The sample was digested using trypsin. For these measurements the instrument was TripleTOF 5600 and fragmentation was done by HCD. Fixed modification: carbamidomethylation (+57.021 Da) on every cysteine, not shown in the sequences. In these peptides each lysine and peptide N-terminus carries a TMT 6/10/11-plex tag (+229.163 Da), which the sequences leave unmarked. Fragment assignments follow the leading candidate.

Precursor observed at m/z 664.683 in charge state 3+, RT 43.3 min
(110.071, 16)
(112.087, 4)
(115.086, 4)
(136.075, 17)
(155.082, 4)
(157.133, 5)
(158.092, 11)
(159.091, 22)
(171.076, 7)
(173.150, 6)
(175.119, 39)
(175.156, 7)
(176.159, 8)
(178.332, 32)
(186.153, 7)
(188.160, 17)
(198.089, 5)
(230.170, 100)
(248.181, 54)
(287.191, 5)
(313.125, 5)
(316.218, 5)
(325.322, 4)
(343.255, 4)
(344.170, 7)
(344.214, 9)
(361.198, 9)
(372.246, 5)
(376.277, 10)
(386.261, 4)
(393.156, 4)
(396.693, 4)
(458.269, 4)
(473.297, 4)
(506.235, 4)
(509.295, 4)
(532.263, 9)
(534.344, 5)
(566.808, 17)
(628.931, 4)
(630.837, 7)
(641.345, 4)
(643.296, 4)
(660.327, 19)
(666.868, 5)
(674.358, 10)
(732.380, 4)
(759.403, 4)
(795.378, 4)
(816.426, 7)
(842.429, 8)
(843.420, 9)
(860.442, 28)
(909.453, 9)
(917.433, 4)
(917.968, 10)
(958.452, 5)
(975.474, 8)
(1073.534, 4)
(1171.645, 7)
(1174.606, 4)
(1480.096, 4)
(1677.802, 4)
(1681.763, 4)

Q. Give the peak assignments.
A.
175.119,y1 +R
361.198,y2 +W
532.263,y4 +GN
732.380,y6 +SL
860.442,y7 +Q
975.474,y8 +D
666.868,y9(2+) +K
344.214,b1 +N
660.327,b4 +NSD
509.295,b5(2+) +K
566.808,b6(2+) +D
630.837,b7(2+) +Q
674.358,b8(2+) +S
759.403,b10(2+) +LG
816.426,b11(2+) +N
909.453,b12(2+) +W
158.092,y1-NH3
344.170,y2-NH3
842.429,y7-H2O
843.420,y7-NH3
958.452,y8-NH3
643.296,b4-NH3
316.218,a1
112.087,immonium R-NH3
159.091,immonium W
230.170,intact tag

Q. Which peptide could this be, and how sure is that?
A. NNSDKDQSLGNWR
Est. probability: 0.99